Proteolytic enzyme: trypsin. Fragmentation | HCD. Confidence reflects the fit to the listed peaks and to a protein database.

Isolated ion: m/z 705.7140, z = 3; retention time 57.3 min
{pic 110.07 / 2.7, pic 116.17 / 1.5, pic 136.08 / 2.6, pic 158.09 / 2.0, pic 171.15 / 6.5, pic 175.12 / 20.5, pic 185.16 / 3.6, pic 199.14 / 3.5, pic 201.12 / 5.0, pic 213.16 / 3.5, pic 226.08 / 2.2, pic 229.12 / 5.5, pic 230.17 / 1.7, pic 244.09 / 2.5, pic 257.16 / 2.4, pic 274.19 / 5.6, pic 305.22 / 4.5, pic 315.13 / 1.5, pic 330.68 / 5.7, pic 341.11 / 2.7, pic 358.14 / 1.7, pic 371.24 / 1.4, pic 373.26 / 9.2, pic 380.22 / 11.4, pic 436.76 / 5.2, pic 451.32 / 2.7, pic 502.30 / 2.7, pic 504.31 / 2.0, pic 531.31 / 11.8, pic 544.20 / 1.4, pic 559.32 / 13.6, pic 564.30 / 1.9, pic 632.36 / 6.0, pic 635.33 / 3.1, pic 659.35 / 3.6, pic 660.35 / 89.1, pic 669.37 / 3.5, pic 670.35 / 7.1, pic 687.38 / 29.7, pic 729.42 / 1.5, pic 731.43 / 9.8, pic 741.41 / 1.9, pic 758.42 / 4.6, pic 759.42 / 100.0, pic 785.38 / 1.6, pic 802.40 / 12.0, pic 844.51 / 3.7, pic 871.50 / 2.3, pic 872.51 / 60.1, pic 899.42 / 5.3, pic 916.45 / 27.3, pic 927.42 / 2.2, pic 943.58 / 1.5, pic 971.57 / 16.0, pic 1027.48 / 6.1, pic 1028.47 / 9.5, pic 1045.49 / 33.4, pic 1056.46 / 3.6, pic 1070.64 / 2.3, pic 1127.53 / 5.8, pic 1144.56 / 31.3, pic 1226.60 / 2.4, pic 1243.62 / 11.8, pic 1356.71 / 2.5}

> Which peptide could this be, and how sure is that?
* (+304.21)-PEEVLVVENDQGEVVR, 0.99

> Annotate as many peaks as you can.
y1-NH3: 158.09
internal VV-CO: 171.15
y1: 175.12
internal VL-CO: 185.16
internal VV: 199.14
internal EV-CO: 201.12
internal VL: 213.16
internal EN-H2O: 226.08
internal EV: 229.12
internal EN: 244.09
y2-NH3: 257.16
y2: 274.19
tag ion: 305.22
internal QGE: 315.13
internal NDQ: 358.14
y3: 373.26
y4: 502.30
b2: 531.31
y5: 559.32
a3: 632.36
b3: 660.35
y6-H2O: 669.37
y6-NH3: 670.35
y6: 687.38
a4: 731.43
b4-H2O: 741.41
b4: 759.42
y7-NH3: 785.38
y7: 802.40
a5: 844.51
b5: 872.51
y8-NH3: 899.42
y8: 916.45
a6: 943.58
b6: 971.57
y9-H2O: 1027.48
y9-NH3: 1028.47
y9: 1045.49
b7: 1070.64
y10-NH3: 1127.53
y10: 1144.56
y11-NH3: 1226.60
y11: 1243.62
y12: 1356.71

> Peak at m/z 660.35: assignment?
You are looking at b3 at m/z 660.35, which corresponds to the first 3 residues (PEE), charge 1+.

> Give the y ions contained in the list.
y1, y2, y3, y4, y5, y6, y7, y8, y9, y10, y11 and y12.

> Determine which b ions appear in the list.
b2, b3, b4, b5, b6 and b7.